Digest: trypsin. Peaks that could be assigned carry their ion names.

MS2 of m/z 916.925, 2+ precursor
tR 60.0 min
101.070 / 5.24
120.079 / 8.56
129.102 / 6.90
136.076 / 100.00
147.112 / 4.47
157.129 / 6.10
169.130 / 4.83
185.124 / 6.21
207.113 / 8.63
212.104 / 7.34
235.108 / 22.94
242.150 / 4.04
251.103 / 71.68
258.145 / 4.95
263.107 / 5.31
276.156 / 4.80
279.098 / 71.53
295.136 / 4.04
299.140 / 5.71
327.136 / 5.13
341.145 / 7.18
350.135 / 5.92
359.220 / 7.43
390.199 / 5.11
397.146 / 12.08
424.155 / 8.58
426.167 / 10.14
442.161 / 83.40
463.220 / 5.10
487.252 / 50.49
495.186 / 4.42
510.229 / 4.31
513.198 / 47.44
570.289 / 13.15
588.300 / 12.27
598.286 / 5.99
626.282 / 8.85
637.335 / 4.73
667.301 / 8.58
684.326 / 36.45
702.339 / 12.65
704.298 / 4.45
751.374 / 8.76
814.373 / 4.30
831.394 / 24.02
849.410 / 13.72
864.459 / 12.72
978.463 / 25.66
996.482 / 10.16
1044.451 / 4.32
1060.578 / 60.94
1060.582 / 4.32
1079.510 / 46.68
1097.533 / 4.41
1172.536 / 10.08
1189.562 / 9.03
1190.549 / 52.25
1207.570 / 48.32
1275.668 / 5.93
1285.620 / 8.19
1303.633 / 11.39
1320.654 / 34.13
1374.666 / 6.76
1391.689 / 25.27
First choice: no confident match
Precursor neutral mass: 1831.835 Da